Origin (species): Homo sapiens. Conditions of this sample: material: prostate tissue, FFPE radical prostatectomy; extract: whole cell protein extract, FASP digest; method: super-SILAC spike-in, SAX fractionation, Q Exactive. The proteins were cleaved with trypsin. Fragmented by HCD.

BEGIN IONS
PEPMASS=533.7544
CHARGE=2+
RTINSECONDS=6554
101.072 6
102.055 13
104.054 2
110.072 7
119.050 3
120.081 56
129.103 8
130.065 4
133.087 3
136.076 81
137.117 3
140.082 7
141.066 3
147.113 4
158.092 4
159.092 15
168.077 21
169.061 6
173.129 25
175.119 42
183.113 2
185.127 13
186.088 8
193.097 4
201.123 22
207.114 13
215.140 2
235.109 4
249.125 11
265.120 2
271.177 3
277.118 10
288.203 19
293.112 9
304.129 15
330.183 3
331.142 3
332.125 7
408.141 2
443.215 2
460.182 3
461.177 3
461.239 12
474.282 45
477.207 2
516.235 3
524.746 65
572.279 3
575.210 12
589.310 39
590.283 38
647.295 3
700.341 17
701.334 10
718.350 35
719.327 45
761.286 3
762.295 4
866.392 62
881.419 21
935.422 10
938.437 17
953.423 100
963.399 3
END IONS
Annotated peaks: [(175.119, "y1 +R"), (288.203, "y2 +L"), (474.282, "y3 +W"), (589.310, "y4 +D"), (718.350, "y5 +E"), (881.419, "y6 +Y"), (938.437, "y7 +G"), (186.088, "b2 +QG"), (271.177, "y2-NH3"), (572.279, "y4-NH3"), (700.341, "y5-H2O"), (168.077, "b2-H2O"), (169.061, "b2-NH3"), (331.142, "b3-H2O"), (332.125, "b3-NH3"), (460.182, "b4-H2O"), (575.210, "b5-H2O"), (761.286, "b6-H2O"), (101.072, "a1"), (158.092, "a2"), (524.746, "p-H2O++"), (265.120, "internal YE-CO"), (293.112, "internal YE"), (408.141, "internal YED"), (102.055, "immonium E"), (136.076, "immonium Y"), (159.092, "immonium W")]
Proposed peptides:
1. QGYEDWLR, probability 0.99
Chemical formula: C48H67N13O15
Calculated mass: 1065.4880 Da
Precursor mass error: +5.9 ppm
Observed mass: 1065.494 Da